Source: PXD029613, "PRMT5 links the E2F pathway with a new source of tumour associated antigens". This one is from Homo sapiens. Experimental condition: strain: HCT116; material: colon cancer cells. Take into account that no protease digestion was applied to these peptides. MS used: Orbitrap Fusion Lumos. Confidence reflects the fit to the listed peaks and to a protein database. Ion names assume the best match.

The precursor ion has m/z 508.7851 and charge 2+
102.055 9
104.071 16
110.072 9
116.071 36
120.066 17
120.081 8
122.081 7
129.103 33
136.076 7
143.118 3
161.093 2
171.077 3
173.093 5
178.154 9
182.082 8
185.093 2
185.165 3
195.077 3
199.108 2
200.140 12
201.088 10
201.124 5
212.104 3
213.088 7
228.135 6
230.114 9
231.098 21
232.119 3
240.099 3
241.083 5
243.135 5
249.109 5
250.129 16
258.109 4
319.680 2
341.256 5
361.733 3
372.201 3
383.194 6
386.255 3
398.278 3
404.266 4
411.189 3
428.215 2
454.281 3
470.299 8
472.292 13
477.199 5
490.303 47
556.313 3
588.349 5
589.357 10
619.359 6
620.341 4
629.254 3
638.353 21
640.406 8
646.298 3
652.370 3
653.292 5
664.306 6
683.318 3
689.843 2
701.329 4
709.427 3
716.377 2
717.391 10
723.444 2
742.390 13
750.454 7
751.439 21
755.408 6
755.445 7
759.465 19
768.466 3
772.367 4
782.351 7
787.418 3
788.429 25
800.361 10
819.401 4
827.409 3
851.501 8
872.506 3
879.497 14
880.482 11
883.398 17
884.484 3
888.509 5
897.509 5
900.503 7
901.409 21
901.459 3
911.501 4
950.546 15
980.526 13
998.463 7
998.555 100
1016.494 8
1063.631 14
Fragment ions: 120.066 y(1), 249.109 y(2), 589.357 y(5), 759.465 y(7), 888.509 y(8), 258.109 b(2), 428.215 b(4), 556.313 b(5), 768.466 b(7), 897.509 b(8), 102.055 y(1)-H2O, 231.098 y(2)-H2O, 240.099 b(2)-H2O, 241.083 b(2)-NH3, 411.189 b(4)-NH3, 638.353 b(6)-NH3, 319.680 b(6)-NH3²⁺, 750.454 b(7)-H2O, 751.439 b(7)-NH3, 879.497 b(8)-H2O, 880.482 b(8)-NH3, 230.114 a(2), 341.256 int(IKV), 398.278 int(GIKV), 470.299 int(KVLE)
Rank 1: QEGIKVLET (prob. 99%)
Modified residues: none; Precursor error: +0.7 ppm; Matched intensity: 24%; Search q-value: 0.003; Measured neutral mass: 1015.556 Da